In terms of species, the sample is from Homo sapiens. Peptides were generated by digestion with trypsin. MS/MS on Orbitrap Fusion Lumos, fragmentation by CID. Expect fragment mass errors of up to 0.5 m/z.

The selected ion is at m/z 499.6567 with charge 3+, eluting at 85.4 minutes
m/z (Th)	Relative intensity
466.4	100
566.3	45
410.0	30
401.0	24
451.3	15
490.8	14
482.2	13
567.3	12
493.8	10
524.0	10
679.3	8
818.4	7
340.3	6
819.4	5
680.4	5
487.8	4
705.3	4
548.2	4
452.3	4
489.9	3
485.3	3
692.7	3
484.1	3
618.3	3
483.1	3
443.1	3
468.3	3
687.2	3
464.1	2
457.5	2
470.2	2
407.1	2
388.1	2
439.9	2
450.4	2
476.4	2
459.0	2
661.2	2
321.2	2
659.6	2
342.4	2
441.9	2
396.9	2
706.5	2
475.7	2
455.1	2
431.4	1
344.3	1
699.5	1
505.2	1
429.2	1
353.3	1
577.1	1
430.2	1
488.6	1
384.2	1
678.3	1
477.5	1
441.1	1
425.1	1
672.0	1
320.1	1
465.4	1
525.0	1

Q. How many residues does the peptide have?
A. 8 amino acid residues.

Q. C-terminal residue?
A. Lysine (K)

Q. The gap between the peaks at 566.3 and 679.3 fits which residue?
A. A difference of 113.0 is observed; it matches leucine or isoleucine (L/I), residue mass 113.1.

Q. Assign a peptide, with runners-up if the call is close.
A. [TMTpro]-SIISLLDK[TMTpro], 98%

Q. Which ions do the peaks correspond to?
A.
410.0	b5++
451.3	y1
452.3	y1 isotope
466.4	b6++
493.8	parent-H2O+++
524.0	b7++
548.2	y2-H2O
566.3	y2
567.3	y2 isotope
618.3	b3
679.3	y3
705.3	b4
706.5	b4 isotope
818.4	b5